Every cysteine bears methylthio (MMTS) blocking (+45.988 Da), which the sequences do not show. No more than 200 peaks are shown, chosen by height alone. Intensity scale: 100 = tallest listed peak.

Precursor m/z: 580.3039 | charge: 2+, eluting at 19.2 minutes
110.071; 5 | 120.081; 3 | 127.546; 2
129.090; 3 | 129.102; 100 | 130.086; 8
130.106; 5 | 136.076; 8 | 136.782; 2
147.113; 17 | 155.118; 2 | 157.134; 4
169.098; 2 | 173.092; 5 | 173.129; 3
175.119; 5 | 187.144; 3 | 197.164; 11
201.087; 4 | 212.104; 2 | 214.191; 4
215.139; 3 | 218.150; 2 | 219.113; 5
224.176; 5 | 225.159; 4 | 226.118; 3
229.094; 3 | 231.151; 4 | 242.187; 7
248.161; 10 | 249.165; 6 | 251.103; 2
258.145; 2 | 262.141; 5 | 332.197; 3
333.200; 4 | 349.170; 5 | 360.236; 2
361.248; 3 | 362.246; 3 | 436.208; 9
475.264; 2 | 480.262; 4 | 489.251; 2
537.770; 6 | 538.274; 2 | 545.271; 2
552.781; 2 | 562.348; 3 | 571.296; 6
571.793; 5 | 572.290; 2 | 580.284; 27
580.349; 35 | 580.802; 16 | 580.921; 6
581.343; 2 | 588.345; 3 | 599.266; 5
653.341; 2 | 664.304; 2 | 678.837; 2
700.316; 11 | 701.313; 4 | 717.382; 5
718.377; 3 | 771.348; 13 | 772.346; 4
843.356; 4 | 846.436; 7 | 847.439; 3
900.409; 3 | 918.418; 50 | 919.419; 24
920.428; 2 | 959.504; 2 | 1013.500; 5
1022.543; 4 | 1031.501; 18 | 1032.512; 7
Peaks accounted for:
129.10: y1-H2O
918.42: y8
919.42: y8 isotope
1031.50: y9
147.11: y1
771.35: y7
700.32: y6
436.21: y4
130.09: y1-NH3
136.08: imm Y
1032.51: y9 isotope
242.19: b2
571.30: parent-H2O++
599.27: y5
224.18: b2-H2O
571.79: parent-H2O++ isotope
130.11: y1-H2O isotope
173.09: internal AT
262.14: y2
219.11: internal FA
349.17: y3
1013.50: b9
225.16: b2-NH3
214.19: a2
701.31: y6 isotope
772.35: y7 isotope
120.08: imm F
900.41: y8-H2O
332.20: internal IFA
920.43: y8 2nd isotope
572.29: parent-H2O++ 2nd isotope
251.10: internal YS
Interpretation: KIFATYSSDK, confident
Bonds covered: 9 of 9 | Source protein: LINE-1 retrotransposable element ORF2 protein (O00370) | Residues: 1038-1047 | Organism: Homo sapiens

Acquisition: The sample analysed here came from Homo sapiens. Recorded for this sample: material: purified full-length ORF2p protein; treatment: BS3 cross-linker. Digested with trypsin. Fragmentation by HCD; spectra measured on Orbitrap Exploris 480.